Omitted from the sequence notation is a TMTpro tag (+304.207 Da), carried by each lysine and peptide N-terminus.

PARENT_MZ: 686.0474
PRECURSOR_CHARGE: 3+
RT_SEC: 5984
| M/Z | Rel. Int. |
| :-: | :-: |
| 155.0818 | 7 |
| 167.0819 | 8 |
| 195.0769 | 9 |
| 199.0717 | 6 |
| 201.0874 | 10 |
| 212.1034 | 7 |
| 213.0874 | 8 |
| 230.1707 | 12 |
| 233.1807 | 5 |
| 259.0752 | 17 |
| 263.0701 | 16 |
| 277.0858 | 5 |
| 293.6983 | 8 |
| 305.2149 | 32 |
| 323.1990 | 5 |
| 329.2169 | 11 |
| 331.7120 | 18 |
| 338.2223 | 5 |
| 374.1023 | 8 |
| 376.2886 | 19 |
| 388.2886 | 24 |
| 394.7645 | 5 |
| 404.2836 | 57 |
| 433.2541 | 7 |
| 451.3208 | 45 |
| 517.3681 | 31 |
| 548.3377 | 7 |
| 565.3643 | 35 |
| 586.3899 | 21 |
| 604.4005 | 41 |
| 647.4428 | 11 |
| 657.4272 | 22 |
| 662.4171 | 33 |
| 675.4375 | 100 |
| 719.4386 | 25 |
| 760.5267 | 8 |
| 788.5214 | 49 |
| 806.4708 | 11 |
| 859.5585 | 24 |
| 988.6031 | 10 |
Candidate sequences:
1. VISALAEM[+15.9949]DSGPNK (99%)
Molecular formula: C76[13C]14H152N18[15N]4O29S; Intensity explained: 85%; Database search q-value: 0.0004; From protein: Kinesin-like protein KIF1A (Kif1a, F1M4A4); Location: 281-294; Species: Rattus norvegicus; Neutral mass: 2055.120 Da; Order not fixed by the main ion series: M8-D9
Marked peaks: b4 675.4375; b1 404.2836; b5 788.5214; y1 451.3208; b3 604.4005; y2 565.3643; y3 662.4171; whole tag 305.2149; b2 517.3681; y4 719.4386; b6 859.5585; b4-H2O 657.4272; b3-H2O 586.3899; a1 376.2886; y3++ 331.7120; int. EM[+15.9949]-H2O 259.0752; int. M[+15.9949]D 263.0701; y5 806.4708; a4 647.4428; b7 988.6031; int. AE 201.0874; a5 760.5267; y2-NH3 548.3377; int. PN 212.1034; int. GP 155.0818; int. EM[+15.9949] 277.0858; y3-NH3++ 323.1990

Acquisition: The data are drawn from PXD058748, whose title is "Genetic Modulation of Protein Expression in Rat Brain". Taxon: Rattus norvegicus. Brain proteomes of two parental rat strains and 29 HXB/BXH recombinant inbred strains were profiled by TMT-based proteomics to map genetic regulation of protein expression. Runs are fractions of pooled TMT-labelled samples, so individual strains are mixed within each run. Recorded for this sample: material: whole brain. Proteins were subjected to digestion with trypsin. Acquired on Orbitrap Fusion with HCD.